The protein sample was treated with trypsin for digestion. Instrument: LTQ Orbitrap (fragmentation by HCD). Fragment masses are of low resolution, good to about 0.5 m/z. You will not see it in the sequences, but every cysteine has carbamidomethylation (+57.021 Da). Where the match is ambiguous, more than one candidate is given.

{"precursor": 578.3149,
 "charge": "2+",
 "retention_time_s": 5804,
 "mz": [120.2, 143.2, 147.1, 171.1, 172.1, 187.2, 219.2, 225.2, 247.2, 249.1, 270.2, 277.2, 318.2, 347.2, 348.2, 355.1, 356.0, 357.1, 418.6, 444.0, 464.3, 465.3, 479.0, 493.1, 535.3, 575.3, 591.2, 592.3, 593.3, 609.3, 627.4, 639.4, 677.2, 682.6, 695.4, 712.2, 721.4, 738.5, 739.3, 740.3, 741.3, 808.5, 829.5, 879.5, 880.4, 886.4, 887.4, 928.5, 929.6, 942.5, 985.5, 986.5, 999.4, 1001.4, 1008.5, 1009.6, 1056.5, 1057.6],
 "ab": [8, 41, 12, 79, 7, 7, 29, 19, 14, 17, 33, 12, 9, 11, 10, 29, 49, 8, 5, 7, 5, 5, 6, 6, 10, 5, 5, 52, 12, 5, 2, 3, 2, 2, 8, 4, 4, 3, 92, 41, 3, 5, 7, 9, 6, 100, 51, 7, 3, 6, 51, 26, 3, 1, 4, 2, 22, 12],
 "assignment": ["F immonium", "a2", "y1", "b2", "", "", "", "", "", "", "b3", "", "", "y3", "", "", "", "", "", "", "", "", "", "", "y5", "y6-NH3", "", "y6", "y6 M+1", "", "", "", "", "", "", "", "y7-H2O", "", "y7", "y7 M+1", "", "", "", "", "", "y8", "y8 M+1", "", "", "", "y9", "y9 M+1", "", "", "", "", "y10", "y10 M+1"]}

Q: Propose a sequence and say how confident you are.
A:
- VAVFFGGMSIK [confident]